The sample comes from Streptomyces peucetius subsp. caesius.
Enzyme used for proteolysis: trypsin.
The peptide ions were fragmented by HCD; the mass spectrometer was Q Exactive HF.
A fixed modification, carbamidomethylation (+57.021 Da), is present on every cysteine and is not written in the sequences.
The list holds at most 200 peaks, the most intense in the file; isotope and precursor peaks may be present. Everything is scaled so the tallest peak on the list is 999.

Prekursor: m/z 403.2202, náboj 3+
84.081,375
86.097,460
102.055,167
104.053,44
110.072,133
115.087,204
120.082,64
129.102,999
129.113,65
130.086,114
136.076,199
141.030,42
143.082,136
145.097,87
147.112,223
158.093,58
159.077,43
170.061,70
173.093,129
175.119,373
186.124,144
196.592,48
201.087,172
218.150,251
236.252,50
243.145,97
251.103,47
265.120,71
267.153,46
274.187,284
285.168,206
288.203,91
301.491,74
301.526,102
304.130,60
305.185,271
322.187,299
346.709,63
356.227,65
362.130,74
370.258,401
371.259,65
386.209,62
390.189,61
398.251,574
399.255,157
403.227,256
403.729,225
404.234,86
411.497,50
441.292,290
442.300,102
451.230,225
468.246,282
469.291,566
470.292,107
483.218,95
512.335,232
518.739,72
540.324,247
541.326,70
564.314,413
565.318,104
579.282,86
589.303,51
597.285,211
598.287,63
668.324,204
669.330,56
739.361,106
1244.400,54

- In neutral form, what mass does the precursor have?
  Taking the proton mass 1.00728 off the m/z and then multiplying by 3 gives 1206.639 Da.

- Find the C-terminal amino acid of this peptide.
  Lysine, symbol K.

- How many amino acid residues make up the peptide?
  A total of 12 residues.

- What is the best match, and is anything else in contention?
  RAGIAAAEYSAK - near certain, 99%

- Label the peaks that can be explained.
  immonium K-17: 84.081
immonium L/I: 86.097
immonium E: 102.055
y1-18: 129.102
a1: 129.113
y1-17: 130.086
immonium Y: 136.076
y1: 147.112
y2: 218.150
b3-18: 267.153
b3: 285.168
y3: 305.185
a4: 370.258
a4+i: 371.259
b4: 398.251
b4+i: 399.255
a5: 441.292
a5+i: 442.300
y4: 468.246
b5: 469.291
b5+i: 470.292
b6: 540.324
b6+i: 541.326
y5-18: 579.282
y5: 597.285
y5+i: 598.287
y6: 668.324
y6+i: 669.330
y7: 739.361

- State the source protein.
  Succinate dehydrogenase flavoprotein subunit (sdhA, A0ABY6ICP4), residues 409 to 420.

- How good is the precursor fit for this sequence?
  theoretical_mz=403.2192; error=+2.6 ppm.

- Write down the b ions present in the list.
  b3, b4, b5 and b6.